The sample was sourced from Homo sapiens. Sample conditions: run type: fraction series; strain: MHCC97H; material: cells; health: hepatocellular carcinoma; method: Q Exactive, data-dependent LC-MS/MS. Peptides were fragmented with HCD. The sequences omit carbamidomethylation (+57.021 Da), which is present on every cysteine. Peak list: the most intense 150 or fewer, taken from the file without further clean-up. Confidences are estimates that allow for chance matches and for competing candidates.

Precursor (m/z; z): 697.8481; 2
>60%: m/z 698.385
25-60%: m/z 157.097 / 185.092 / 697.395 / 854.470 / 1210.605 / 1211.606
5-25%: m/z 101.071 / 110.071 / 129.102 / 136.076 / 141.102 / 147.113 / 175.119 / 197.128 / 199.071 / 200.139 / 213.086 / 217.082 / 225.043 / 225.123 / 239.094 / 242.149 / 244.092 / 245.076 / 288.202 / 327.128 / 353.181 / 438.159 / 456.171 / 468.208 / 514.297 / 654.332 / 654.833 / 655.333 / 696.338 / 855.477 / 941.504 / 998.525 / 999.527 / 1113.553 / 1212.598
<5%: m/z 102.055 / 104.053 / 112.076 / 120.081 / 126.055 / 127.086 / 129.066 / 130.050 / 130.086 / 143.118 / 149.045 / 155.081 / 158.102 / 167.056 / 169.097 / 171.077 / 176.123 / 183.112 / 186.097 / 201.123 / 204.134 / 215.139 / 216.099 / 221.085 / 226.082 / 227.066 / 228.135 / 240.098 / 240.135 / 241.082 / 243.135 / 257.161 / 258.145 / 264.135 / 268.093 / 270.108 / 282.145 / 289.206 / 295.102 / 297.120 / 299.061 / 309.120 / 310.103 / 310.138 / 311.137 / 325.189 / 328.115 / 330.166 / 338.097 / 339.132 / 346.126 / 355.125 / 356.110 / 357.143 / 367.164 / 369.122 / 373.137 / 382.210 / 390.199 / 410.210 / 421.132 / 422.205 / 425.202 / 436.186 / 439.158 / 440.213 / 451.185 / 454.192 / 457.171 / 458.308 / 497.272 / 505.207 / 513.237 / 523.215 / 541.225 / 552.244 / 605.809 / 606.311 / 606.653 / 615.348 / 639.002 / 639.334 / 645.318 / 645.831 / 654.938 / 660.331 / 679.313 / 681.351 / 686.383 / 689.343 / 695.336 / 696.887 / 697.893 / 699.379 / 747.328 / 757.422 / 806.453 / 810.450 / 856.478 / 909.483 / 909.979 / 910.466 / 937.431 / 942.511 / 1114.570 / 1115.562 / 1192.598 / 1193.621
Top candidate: SPPDGSPAATPEIR
Confidence: 99%
Other candidates: none found
Explained intensity: 46%
From protein: Myc box-dependent-interacting protein 1 (BIN1, O00499)
Position in protein: 298-311
Species: Homo sapiens
Order taken from the database: P11-E12
Ion assignments: 102.055 (imm. E), 141.102 (int. PA-CO), 157.097 (a2), 158.102 (a2 isotope), 169.097 (int. PA), 175.119 (y1), 176.123 (y1 isotope), 185.092 (b2), 186.097 (b2 isotope), 213.086 (int. PD), 215.139 (int. EI-CO), 225.123 (int. EI-H2O), 240.135 (int. PAA), 243.135 (int. EI), 264.135 (b3-H2O), 270.108 (int. PDG), 282.145 (b3), 288.202 (y2), 289.206 (y2 isotope), 310.138 (int. PPD), 357.143 (int. PDGS), 367.164 (int. PPDG), 436.186 (b5-H2O), 454.192 (b5), 497.272 (y4-NH3), 514.297 (y4), 523.215 (b6-H2O), 541.225 (b6), 605.809 (y12^2+), 606.311 (y12^2+ isotope), 615.348 (y5), 654.332 (y13^2+), 654.833 (y13^2+ isotope), 655.333 (y13^2+ 2nd isotope), 686.383 (y6), 757.422 (y7), 854.470 (y8), 855.477 (y8 isotope), 856.478 (y8 2nd isotope), 941.504 (y9), 942.511 (y9 isotope), 998.525 (y10), 999.527 (y10 isotope), 1113.553 (y11), 1192.598 (y12-H2O), 1210.605 (y12), 1211.606 (y12 isotope)